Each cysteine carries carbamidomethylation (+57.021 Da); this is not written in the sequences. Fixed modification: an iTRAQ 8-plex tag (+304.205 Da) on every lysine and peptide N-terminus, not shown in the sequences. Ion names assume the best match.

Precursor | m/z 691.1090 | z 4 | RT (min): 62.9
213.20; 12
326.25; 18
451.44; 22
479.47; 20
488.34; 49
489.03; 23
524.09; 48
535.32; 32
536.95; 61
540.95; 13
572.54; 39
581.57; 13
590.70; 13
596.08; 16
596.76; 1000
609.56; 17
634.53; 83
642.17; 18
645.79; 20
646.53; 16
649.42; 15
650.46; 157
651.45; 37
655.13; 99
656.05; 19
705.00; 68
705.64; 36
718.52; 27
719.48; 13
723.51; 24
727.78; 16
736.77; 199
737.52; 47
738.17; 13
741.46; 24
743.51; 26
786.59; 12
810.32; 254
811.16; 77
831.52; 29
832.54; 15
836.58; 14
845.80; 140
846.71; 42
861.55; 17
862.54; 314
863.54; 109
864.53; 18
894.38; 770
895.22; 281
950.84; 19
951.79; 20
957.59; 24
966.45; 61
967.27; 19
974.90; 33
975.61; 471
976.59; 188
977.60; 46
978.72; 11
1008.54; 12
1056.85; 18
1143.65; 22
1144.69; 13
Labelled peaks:
y9++ 524.09
b2+ 535.32
y15+++ 596.76
b3+ 650.46
b3+ M+1 651.45
y11++ 655.13
y18+++ 705.00
b10-H2O++ 718.52
y6+ 723.51
y12++ 736.77
y13++ 810.32
y14++ 845.80
b5+ 862.54
b5+ M+1 863.54
y15++ 894.38
b6-H2O+ 957.59
b6+ 975.61
b6+ M+1 976.59
b8+ 1143.65
b8+ M+1 1144.69
Top hit: TEDPDLPAFYFDPLINPISHR (99%)
Monoisotopic mass: 2760.4066 Da | Mass error: +0.1 ppm | Bonds covered: 10 of 20 | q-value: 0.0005 | Protein: Pre-mRNA-processing-splicing factor 8 (Prpf8, G3V6H2) | Stretches of unproven order: T1-E2, P4-D5, F11-D12, P13-I15, N16-R21

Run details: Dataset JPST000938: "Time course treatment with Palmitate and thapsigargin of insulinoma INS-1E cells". Sample organism: Rattus rattus. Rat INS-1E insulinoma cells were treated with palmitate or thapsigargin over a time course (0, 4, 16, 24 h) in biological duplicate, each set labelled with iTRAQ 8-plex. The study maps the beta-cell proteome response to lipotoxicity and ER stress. Sample conditions: material: INS-1E insulinoma cells; strain: INS-1E. Digestion protease: trypsin. How were the spectra acquired? On LTQ Orbitrap Velos, using CID. Fragment m/z values are accurate only to about 0.5.